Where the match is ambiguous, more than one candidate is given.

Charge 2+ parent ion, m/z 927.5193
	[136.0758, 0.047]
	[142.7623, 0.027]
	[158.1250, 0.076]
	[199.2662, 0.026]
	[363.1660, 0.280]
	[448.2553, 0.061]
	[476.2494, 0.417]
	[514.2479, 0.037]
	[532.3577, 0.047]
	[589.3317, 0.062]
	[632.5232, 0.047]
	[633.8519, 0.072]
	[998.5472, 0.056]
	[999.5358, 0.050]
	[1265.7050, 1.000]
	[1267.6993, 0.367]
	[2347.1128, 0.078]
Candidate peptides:
1) TFNLIPAVGLNVHSMLK (confidence 0.90)
Formula: C85H140N22O22S
Matched intensity: 68%
Bonds covered: 4 of 16
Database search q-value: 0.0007
Protein match: Large ribosomal subunit protein uL4m (MRPL4, Q9BYD3)
Protein positions: 239-255
Protein's organism: Homo sapiens
Annotated peaks: y12 at 1265.7050 | b4 at 476.2494 | b3 at 363.1660 | b5 at 589.3317 | a4 at 448.2553 | y9 at 998.5472

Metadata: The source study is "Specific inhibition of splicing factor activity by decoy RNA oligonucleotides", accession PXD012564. The sample under study is from Homo sapiens. Conditions of this sample: strain: HEK293; material: nuclear extract; extract: biotinylated RNA oligonucleotide pull-down. The peptides result from digestion with trypsin. Note that the instrument was Q Exactive. Fragments with a clear isotope pattern were recalculated as singly charged ions.